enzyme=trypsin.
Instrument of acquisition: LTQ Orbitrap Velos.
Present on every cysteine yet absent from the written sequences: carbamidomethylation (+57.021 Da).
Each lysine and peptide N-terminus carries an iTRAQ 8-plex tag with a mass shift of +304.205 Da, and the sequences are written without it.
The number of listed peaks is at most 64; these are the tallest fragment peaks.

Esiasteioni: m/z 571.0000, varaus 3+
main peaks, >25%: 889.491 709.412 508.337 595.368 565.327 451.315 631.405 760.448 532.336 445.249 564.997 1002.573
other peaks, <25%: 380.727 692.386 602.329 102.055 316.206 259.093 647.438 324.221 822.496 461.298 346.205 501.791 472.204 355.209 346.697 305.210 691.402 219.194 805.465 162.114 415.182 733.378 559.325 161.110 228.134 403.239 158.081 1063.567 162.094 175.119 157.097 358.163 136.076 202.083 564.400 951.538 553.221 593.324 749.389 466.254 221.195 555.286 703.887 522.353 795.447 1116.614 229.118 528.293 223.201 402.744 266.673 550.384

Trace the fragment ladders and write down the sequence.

The neutral mass of the precursor (m/z 571.0000, 3+) is 1709.978 Da.

y ladder, starting at 19.018 for water plus a proton, read from the C-terminus:
y1 451.315: +432.297 = K(+304.21)
y2 508.337: +57.022 = G
y3 595.368: +87.031 = S
y4 709.412: +114.044 = N
y5 822.496: +113.084 = L/I
y6 951.538: +129.042 = E
MH+ minus the last y ion: 759.45 = a stretch of undetermined residues

b series | from N-terminus | start H+ (1.007):
b 461.298: +460.291 = tentatively R, or G + V, after taking off the terminal +304.21, order unknown
b 532.336: +71.038 = A
b 631.405: +99.069 = V
b 760.448: +129.043 = E
b 889.491: +129.043 = E
b 1002.573: +113.082 = L/I
b 1116.614: +114.041 = N
From the last b ion to the whole peptide (MH+ - H2O): 576.36 = a stretch of undetermined residues

Putting the steps together: {460.291}AVEELNSGK. This is not a full sequence. Mass does not tell L from I, so L stands for either.

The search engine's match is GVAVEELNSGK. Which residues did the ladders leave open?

460.291: [iTRAQ8plex]-GV, 460.295 by calculation
Whole peptide: calculated 1709.977 Da, measured 1709.978.

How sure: confident, 99%
Assigned peaks: imm E 102.06 | internal NS 202.08 | internal LN 228.13 | internal VE 229.12 | internal EE 259.09 | whole tag 305.21 | y4-H2O++ 346.21 | y4-NH3++ 346.70 | y4++ 355.21 | y5-H2O++ 402.74 | y5-NH3++ 403.24 | y1 451.32 | b2 461.30 | y2 508.34 | b3 532.34 | precursor-H2O+++ 565.00 | precursor-NH3+++ 565.33 | y3 595.37 | b4 631.41 | y4-H2O 691.40 | y4-NH3 692.39 | y4 709.41 | b5 760.45 | y5-NH3 805.47 | y5 822.50 | b6 889.49 | y6 951.54 | b7 1002.57 | b8 1116.61